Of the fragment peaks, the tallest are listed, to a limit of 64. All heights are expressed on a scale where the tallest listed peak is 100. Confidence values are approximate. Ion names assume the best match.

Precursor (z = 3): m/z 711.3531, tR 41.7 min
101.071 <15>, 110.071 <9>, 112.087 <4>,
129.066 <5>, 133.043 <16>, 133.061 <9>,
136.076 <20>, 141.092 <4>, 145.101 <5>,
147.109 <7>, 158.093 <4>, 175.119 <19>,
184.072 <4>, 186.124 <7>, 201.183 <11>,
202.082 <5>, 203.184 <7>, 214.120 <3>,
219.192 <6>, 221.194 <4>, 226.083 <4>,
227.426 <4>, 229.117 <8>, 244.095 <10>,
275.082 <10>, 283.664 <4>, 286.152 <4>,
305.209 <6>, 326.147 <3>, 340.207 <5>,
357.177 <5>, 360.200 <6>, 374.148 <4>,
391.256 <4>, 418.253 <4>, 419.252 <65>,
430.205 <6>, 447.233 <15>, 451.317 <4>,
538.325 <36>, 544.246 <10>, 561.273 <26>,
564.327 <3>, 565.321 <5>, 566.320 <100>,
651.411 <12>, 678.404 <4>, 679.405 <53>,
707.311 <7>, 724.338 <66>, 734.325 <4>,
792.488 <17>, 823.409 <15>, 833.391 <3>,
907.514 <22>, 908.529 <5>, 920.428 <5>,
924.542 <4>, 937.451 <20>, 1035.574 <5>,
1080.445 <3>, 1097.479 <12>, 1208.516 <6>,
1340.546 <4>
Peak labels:
101.071  Imm-Q
112.087  Imm-R-NH3
133.043  Imm-C(cam)
136.076  Imm-Y
158.093  y1-NH3
175.119  y1
184.072  internal-NS-H2O
186.124  internal-NV-CO
202.082  internal-NS
214.120  internal-NV
229.117  internal-LD
275.082  internal-C(+57.02)N
286.152  y2-NH3
357.177  internal-LDQ
360.200  y3
374.148  internal-C(+57.02)NV
391.256  a1
419.252  b1
430.205  y4-NH3
447.233  y4
538.325  a2
544.246  y5-NH3
561.273  y5
566.320  b2
651.411  a3
679.405  b3
707.311  y6-NH3
724.338  y6
792.488  b4
823.409  y7
907.514  b5
920.428  y8-NH3
937.451  y8
1035.574  b6
1080.445  y9-NH3
1097.479  y9
1208.516  y10-NH3
1340.546  y11
Best candidate: (+304.21)-NFILDQC(+57.02)NVYNSGQR
Confidence: 0.99
Mods: an iTRAQ 8-plex tag on the N-terminus and carbamidomethylation on C7
Error: -2.3 ppm
Stretches of unproven order: G13-Q14

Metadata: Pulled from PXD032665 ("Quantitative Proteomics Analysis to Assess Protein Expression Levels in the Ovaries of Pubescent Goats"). The sample analysed here came from Capra hircus. Recorded for this sample: strain: Anhui white goat; material: ovary; itraq mix: prepubertal and pubertal ovaries. Peptides were produced with trypsin as the protease. The spectra were recorded on Q Exactive HF.